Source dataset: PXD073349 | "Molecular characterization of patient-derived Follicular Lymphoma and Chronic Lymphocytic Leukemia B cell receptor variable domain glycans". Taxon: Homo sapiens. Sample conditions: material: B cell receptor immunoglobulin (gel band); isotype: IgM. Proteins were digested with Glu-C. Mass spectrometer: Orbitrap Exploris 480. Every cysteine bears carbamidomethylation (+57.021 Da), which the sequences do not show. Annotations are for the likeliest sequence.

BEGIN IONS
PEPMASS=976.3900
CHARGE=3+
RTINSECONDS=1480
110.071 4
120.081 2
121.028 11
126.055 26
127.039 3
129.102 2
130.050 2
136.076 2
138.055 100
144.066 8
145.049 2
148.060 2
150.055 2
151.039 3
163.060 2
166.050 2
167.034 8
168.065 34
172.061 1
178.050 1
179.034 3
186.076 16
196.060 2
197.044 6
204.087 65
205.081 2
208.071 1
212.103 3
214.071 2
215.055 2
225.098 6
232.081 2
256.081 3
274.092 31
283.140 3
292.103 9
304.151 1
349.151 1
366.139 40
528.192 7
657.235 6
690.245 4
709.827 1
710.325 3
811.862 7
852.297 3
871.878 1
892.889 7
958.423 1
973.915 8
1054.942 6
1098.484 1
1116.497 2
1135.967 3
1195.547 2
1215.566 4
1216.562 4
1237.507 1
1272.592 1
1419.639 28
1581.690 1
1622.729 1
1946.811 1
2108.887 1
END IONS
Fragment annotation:
mz,ion
138.055,HexNAc fragment oxonium
204.087,HexNAc oxonium
366.139,HexHexNAc oxonium
168.065,HexNAc-2H2O oxonium
274.092,NeuAc-H2O oxonium
1419.639,Y1+
186.076,HexNAc-H2O oxonium
292.103,NeuAc oxonium
973.915,Y4++
144.066,HexNAc fragment oxonium
528.192,Hex2HexNAc oxonium
892.889,Y3++
811.862,Y2++
1054.942,Y5++
657.235,HexHexNAcNeuAc oxonium
225.098,b2+
1216.562,Y0+
110.071,immonium H
212.103,internal-PN
283.140,internal-PNA
205.081,y2+
148.060,y1+
120.081,immonium F
130.050,y1-H2O+
1622.729,Y2+
2108.887,Y5+
304.151,y3+
1946.811,Y4+
Rank 1: SHPN[Glycan:HexNAc3Hex5NeuAc1]ATFSAVGE (confidence 90%)
Modified residues: an N-glycan of composition HexNAc3Hex5NeuAc1 on N4
Precursor error: -0.5 ppm
Observed mass: 2926.148 Da
Residues whose order the peaks leave open: S1-H2, P3-A9